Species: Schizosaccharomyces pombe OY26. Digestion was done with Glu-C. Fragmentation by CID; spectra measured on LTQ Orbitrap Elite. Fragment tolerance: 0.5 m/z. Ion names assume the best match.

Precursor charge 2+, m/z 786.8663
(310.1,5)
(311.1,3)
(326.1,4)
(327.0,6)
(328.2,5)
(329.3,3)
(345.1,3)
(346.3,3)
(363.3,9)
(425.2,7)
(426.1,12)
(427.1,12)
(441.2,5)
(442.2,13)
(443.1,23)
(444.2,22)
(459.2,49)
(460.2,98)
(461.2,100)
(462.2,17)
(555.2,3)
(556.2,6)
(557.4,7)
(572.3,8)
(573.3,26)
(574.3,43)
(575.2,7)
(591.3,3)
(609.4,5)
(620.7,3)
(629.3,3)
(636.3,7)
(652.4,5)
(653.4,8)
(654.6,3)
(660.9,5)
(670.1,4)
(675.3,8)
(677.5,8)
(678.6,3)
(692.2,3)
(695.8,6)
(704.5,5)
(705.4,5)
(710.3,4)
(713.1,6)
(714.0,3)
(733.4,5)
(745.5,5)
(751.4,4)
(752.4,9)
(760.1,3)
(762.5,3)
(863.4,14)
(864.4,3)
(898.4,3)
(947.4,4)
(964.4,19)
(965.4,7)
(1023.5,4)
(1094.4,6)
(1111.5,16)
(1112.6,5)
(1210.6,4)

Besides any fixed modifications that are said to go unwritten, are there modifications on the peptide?
No, there is none to report.

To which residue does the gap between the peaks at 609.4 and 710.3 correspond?
The two peaks differ by 100.9; this matches threonine (T), residue mass 101.0.

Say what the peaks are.
345.1 [b3-H2O]; 363.3 [b3]; 556.2 [y10++]; 591.3 [b5-H2O]; 609.4 [b5]; 675.3 [y6]; 692.2 [b6-H2O]; 710.3 [b6]; 863.4 [y8]; 864.4 [y8 isotope]; 898.4 [b8]; 947.4 [y9-NH3]; 964.4 [y9]; 965.4 [y9 isotope]; 1094.4 [y10-NH3]; 1111.5 [y10]; 1112.6 [y10 isotope]; 1210.6 [y11]

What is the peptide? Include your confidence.
SFQVFTTSNNKGNE
Conf.: 0.99

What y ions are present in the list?
y6, y8, y9, y10 and y11.

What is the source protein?
SDO1-like protein C21C3.19 (SPBC21C3.19, Q9P7K6), residues 47 to 60.

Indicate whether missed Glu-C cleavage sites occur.
None present.

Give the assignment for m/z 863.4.
You are looking at y8 at m/z 863.4, which corresponds to the last 8 residues (TSNNKGNE), charge 1+.